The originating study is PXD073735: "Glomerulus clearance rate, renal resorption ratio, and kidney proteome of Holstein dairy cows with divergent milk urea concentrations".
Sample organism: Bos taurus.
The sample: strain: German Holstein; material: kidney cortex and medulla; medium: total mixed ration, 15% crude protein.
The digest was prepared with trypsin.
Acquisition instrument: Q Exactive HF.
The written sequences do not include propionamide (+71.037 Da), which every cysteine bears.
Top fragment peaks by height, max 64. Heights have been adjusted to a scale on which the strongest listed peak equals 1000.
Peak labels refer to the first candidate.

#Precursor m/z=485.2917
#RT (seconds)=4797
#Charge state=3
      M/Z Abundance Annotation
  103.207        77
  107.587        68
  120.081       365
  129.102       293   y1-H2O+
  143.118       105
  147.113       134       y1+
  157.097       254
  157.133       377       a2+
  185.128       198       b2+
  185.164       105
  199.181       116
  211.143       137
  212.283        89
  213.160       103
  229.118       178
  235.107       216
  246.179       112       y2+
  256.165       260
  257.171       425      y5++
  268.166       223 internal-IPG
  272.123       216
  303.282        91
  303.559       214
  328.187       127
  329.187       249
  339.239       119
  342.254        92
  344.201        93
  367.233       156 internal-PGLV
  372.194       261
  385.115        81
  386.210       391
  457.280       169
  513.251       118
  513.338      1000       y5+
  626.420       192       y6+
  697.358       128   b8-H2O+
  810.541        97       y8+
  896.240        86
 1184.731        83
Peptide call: AISESGVALIPGLVK - 90%
Theoretical neutral mass: 1452.8552 Da
Error: -1.3 ppm
Share of listed intensity explained: 43%
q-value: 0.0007
Source protein: Carboxylic ester hydrolase (BREH1, F6RL89)